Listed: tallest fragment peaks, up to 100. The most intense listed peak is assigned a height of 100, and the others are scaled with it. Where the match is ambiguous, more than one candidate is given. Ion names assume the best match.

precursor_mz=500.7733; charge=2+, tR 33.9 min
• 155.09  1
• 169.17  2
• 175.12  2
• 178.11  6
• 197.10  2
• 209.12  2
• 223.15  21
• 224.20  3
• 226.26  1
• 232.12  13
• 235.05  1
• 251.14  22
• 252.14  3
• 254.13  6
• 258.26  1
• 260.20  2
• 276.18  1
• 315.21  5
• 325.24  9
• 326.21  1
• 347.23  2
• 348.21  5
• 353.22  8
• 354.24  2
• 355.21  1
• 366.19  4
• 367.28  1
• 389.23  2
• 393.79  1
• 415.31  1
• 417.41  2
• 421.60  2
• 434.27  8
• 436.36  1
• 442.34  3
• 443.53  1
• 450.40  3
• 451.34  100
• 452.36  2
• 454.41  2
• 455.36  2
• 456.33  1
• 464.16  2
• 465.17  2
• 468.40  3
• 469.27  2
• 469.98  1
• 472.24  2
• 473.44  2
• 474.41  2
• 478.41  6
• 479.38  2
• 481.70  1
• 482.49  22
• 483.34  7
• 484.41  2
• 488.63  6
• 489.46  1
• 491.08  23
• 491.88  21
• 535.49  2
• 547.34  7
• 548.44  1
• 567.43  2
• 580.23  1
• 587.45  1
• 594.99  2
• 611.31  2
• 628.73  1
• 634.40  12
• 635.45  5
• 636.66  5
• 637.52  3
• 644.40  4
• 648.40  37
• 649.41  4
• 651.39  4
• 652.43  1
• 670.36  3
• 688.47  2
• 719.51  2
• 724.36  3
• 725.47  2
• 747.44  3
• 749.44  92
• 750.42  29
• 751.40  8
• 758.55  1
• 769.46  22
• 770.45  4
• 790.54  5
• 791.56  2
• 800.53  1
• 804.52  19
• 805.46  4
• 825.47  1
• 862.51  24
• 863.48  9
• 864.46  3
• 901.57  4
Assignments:
451.34  y9(2+)
648.40  y6
769.46  b8
804.52  y8
232.12  y2
325.24  a4
434.27  y4
353.22  b4
547.34  y5
254.13  b3
649.41  y6 iso1
770.45  b8 iso1
901.57  y9
805.46  y8 iso1
747.44  y7
197.10  b2
175.12  y1
567.43  b6
354.24  b4 iso1
548.44  y5 iso1
Best hit: VPGVTLSDGR
P(correct): 0.99
Alternatives: -
Mods: none
Elemental formula: C42H73N13O15
Theoretical neutral mass: 999.5349 Da
Matched intensity: 37%
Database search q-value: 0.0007
Protein match: Swt1-like HEPN domain-containing protein (SAMN02745229_01207, A0A1M5WZS4)
Taxon: Butyrivibrio fibrisolvens
Neutral mass: 999.532 Da
Order taken from the database: S7-D8

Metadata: Sample details: medium: YCFA medium. The peptides come from proteins digested with trypsin. Peptide fragmentation: CID. The fragment scans are low resolution (about ±0.5 m/z).